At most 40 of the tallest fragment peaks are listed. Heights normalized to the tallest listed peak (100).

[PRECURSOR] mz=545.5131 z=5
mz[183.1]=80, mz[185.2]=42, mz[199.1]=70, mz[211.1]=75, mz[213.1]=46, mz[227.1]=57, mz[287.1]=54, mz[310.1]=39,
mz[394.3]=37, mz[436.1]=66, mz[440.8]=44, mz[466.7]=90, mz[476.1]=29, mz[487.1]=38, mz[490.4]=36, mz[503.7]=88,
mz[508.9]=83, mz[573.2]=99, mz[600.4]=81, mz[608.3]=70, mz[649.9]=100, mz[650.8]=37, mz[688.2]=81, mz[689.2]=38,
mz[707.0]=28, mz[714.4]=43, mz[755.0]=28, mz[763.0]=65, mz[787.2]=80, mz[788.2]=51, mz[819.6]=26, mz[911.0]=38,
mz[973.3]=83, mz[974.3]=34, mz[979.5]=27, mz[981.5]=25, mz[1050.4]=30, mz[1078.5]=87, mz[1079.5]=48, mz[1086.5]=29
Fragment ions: 436.1 = y3 +FNR; 573.2 = y4 +H; 688.2 = y5 +D; 787.2 = y6 +V; 394.3 = y6^2; 973.3 = y8 +SV; 1086.5 = y9 +L; 600.4 = y10^2 +L; 649.9 = y11^2 +V; 755.0 = y13^2 +PL; 503.7 = y13^3; 227.1 = b2 +PE; 440.8 = b8^2; 979.5 = b9 +V; 490.4 = b9^2; 1078.5 = b10 +V; 608.3 = b11^2 +H; 476.1 = b13^3 +PL; 763.0 = b14^2 +V; 819.6 = b15^2 +L; 199.1 = a2; 1050.4 = y18^2 or a10; 689.2 = y5 iso1; 788.2 = y6 iso1; 974.3 = y8 iso1; 1079.5 = b10 iso1
Top candidate: PELAVDRVVVHPLVLLSVVDHFNR
How sure: secure, 99%
Elemental formula: C125H203N35O33
Monoisotopic mass: 2722.5283 Da
Error: +0.3 ppm
Bonds covered: 13 of 23
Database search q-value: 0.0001
Measured neutral mass: 2722.529 Da
Stretches of unproven order: P1-E2, L3-V8, P12-L13, S17-V18, F22-R24

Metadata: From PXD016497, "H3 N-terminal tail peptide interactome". Organism(s): Xenopus laevis. Experimental condition: material: egg extract; extract: biotinylated H3.3 N-terminal tail peptide pull-down, streptavidin beads. Proteins were digested with trypsin. MS instrument: Orbitrap Fusion | fragmentation: HCD. Fragments were measured at unit resolution, so match them within 0.5 m/z.